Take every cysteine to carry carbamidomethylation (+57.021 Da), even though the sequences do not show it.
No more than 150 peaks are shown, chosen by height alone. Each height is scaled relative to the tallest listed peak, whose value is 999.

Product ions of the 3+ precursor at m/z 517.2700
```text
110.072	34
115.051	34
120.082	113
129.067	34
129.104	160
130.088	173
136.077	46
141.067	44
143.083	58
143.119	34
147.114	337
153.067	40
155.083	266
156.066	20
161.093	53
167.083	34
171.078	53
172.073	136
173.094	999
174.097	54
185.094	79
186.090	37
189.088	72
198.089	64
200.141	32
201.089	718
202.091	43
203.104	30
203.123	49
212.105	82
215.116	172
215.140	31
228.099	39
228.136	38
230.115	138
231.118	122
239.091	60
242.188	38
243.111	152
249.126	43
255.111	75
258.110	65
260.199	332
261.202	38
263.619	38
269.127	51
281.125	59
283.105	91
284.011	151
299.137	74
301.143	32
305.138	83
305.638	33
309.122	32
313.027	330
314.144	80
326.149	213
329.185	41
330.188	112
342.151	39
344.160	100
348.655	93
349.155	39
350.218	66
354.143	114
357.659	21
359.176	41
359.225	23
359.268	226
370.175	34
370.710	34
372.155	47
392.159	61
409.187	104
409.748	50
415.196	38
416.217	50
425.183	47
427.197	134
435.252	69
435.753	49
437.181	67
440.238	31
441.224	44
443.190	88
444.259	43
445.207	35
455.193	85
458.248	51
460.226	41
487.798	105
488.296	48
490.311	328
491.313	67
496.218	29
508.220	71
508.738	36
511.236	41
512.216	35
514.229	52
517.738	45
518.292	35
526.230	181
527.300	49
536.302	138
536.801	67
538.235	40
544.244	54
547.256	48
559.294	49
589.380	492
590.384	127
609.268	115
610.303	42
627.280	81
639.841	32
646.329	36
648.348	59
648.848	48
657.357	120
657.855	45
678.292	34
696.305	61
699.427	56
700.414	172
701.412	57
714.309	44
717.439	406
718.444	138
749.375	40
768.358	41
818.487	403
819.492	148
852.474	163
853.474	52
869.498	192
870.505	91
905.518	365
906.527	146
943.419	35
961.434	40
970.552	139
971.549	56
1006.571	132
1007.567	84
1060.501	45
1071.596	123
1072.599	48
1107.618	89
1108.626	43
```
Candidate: AEGGGATTSTQVMVIK [99%]
Modified residues: none
Chemical formula: C64H112N18O24S
Monoisotopic mass: 1548.7818 Da
Share of listed intensity explained: 59%
Cleavages seen: 13 of 15
Precursor neutral mass: 1548.788 Da
Peak annotations: GG internal = 115.051, GA internal = 129.067, y1-H2O = 129.104, y1-NH3 = 130.088, y1 = 147.114, TS-CO internal = 161.093, TS-H2O internal = 171.078, GGG internal = 172.073, a2 = 173.094, a2 13C = 174.097, TT-H2O internal = 185.094, GGA internal = 186.090, TS internal = 189.088, QV-CO internal = 200.141, b2 = 201.089, b2 13C = 202.091, TT internal = 203.104, VM-CO internal = 203.123, QV internal = 228.136, a3 = 230.115, VM internal = 231.118, y2-H2O = 242.188, GGGA internal = 243.111, b3 = 258.110, y2 = 260.199, y2 13C = 261.202, TQV internal = 329.185, VMV internal = 330.188, a5 = 344.160, b5-H2O = 354.143, QVM internal = 359.176, y6²⁺ = 359.225, y3 = 359.268, b5 = 372.155, y7²⁺ = 409.748, a6 = 415.196, STQV internal = 416.217, b6-H2O = 425.183, b6 = 443.190, y8-H2O²⁺ = 444.259, QVMV internal = 458.248, TQVM internal = 460.226, y4 = 490.311, y4 13C = 491.313, b7-H2O = 526.230, b7 = 544.244, y5 = 589.380, y5 13C = 590.384, b8-H2O = 627.280, y6-NH3 = 700.414, y6-NH3 13C = 701.412, b9-H2O = 714.309, y6 = 717.439, y6 13C = 718.444, y7 = 818.487, y7 13C = 819.492, y8 = 905.518, y8 13C = 906.527, b11-H2O = 943.419, b11 = 961.434, y9 = 1006.571, y9 13C = 1007.567, b12 = 1060.501, y10 = 1107.618, y10 13C = 1108.626

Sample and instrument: The sample analysed here came from Homo sapiens. The protein sample was treated with trypsin for digestion. Fragmentation method: HCD.